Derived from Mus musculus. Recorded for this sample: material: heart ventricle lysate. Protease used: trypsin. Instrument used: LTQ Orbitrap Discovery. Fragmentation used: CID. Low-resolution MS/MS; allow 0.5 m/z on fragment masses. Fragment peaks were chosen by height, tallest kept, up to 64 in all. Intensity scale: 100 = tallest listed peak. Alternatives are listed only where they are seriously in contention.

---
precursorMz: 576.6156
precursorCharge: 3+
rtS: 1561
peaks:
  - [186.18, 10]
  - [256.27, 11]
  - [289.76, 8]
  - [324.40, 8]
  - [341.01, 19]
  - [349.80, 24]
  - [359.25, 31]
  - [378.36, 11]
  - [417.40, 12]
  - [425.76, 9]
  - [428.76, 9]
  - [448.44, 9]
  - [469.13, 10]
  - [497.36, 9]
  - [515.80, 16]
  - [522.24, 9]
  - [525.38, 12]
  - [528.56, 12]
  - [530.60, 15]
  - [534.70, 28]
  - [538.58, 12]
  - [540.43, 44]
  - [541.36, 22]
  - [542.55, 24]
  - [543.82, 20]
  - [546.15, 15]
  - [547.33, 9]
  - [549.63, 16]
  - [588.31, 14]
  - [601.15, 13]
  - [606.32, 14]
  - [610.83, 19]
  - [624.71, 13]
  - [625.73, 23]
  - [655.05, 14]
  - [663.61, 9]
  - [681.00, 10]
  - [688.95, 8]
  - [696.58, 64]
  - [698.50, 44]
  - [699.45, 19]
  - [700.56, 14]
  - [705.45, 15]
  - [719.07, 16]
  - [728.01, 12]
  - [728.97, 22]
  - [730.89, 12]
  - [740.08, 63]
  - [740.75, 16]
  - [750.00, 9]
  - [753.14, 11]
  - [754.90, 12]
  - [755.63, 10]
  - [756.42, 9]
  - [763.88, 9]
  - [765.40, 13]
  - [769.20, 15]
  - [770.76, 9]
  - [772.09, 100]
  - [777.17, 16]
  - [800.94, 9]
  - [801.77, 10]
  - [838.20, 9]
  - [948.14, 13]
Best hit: [+57.0215]-KSM[+15.9949]SVYC[+57.0215]TPNKPSR (0.80); else K[+57.0215]SM[+15.9949]SVYC[+57.0215]TPNKPSR (0.10)
Protein match: Sarcoplasmic/endoplasmic reticulum calcium ATPase 2 (Atp2a2, O55143)
Protein positions: 492-505
Taxon: Mus musculus
Fragment assignments (best match): 359.25: y3, 698.50: y6, 655.05: y11^2, 772.09: y13^2, 186.18: b1, 606.32: b5, 515.80: b8^2, 588.31: b5-H2O, 699.45: y6+i